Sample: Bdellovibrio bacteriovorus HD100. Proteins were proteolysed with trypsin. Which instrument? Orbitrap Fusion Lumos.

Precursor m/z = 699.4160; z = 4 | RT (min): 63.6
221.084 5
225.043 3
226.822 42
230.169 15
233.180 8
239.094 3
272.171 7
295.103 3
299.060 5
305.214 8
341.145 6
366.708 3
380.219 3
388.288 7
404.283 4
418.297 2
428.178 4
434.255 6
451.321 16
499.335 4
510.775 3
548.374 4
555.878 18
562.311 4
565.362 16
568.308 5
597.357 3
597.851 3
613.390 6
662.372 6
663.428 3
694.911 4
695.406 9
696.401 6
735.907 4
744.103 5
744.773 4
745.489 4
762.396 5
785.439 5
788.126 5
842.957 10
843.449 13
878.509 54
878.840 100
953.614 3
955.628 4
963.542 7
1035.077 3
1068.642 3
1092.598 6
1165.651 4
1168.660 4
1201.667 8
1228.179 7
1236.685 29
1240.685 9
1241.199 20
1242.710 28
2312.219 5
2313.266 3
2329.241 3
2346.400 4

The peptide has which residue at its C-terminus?
That is lysine (K).

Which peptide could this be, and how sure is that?
- [TMTpro]-EQAEK[TMTpro]EFVDIK[TMTpro]NK[TMTpro], probability 99%

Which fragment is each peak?
555.878 is y4^2+ | 451.321 is y1 | 565.362 is y2 | 842.957 is b9^2+ | 305.214 is tag ion | 613.390 is y5^2+ | 662.372 is b6^2+ | 434.255 is b1 | 785.439 is b8^2+ | 744.103 is b11^3+ | 762.396 is b4 | 694.911 is precursor-H2O^4+ | 562.311 is b2 | 499.335 is y3^2+ | 735.907 is b7^2+ | 597.851 is b5^2+

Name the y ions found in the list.
y1, y2, y3, y4 and y5.

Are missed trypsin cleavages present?
After K5 and K11; 2 in total.